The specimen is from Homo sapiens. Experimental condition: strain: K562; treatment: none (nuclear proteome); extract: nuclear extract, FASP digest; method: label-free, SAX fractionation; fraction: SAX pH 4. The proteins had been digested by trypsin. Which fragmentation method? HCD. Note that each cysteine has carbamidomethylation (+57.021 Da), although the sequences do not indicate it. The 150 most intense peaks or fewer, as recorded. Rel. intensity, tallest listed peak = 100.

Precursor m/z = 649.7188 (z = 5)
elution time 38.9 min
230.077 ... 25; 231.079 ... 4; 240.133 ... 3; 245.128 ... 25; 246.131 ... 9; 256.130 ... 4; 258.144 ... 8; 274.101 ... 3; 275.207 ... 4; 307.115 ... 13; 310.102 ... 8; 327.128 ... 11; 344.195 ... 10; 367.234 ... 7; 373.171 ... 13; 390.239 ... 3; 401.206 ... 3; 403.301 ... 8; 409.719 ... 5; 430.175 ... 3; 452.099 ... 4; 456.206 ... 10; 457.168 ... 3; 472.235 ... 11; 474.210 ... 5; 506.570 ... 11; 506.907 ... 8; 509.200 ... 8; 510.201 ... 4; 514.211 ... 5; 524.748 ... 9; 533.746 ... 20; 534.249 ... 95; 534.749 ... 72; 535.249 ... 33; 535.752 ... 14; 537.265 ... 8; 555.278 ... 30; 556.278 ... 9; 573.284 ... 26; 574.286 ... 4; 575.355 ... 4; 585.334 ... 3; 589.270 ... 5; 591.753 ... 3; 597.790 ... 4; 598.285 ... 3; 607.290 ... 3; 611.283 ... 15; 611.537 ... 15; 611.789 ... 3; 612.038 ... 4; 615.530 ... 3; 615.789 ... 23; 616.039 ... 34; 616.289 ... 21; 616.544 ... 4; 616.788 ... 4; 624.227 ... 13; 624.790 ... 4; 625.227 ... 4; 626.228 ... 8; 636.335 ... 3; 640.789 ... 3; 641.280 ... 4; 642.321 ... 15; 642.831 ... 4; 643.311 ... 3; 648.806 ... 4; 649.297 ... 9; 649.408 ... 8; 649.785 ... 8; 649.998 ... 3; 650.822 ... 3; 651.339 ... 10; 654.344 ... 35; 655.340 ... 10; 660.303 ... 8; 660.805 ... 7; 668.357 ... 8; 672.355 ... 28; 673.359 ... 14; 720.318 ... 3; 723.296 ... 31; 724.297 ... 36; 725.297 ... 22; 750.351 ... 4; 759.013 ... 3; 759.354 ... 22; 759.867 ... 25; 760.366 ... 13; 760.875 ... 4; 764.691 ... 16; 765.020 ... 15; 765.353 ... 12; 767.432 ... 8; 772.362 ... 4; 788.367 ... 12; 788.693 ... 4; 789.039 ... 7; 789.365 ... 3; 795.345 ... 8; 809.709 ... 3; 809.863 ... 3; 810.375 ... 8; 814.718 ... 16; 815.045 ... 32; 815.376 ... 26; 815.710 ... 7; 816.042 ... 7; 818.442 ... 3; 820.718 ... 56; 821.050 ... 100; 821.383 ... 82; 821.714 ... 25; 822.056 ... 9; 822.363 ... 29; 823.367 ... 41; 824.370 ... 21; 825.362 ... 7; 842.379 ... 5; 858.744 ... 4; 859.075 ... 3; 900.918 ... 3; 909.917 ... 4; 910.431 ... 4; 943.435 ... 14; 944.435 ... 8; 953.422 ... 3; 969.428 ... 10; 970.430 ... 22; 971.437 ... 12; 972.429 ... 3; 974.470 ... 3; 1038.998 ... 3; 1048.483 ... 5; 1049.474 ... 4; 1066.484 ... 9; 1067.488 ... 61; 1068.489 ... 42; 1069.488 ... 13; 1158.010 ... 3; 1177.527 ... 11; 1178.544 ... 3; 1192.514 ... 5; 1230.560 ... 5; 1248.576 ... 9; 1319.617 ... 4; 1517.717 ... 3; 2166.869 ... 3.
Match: VTVDTGVIPASEEKAETPTAAEDDNEGDKKK (0.99)
Modifications: none | Calculated monoisotopic mass: 3243.5630 Da | Intensity explained: 37% | Bonds covered: 16 of 30 | Taxon: Homo sapiens
Matched peaks: y2 = 275.207 | y3 = 403.301 | y5 = 575.355 | y7 = 818.442 | y7++ = 409.719 | y9 = 1048.483 | y9++ = 524.748 | y10 = 1177.527 | y10++ = 589.270 | y11 = 1248.576 | y11++ = 624.790 | y12 = 1319.617 | y12++ = 660.303 | y14 = 1517.717 | y14++ = 759.354 | y14+++ = 506.570 | y17++ = 909.917 | y21+++ = 764.691 | y22+++ = 788.367 | y23++ = 1230.560 | y23+++ = 820.718 | y26+++ = 910.431 | b6 = 573.284 | b7 = 672.355 | y7-NH3++ = 401.206 | y11-H2O++ = 615.789 | y14-H2O++ = 750.351 | y17-H2O++ = 900.918 | b6-H2O = 555.278 | b7-H2O = 654.344 | b8-H2O = 767.432 | internal TGV-H2O = 240.133 | internal PAS = 256.130 | internal TGV = 258.144 | internal DTG = 274.101 | internal GVIP = 367.234 | internal VDTG = 373.171 | internal PASEE = 514.211 | y14+++ M+1 = 506.907 | b6-H2O M+1 = 556.278 | b6 M+1 = 574.286 | y11-H2O++ M+1 = 616.289 | y11-H2O++ M+2 = 616.788 | y12++ M+1 = 660.805 | b7 M+1 = 673.359 | y21+++ M+1 = 765.020 | y21+++ M+2 = 765.353 | y23+++ M+1 = 821.050 | y23+++ M+2 = 821.383 | y23+++ M+3 = 821.714
Probably mixed in: NDPFVVDCSDK, charge 2, m/z 648.28; its peaks: b2 = 230.077 | b3 = 327.128 | y4 = 509.200 | y5 = 624.227 | y6 = 723.296 | y7 = 822.363 | y8 = 969.428 | y9 = 1066.484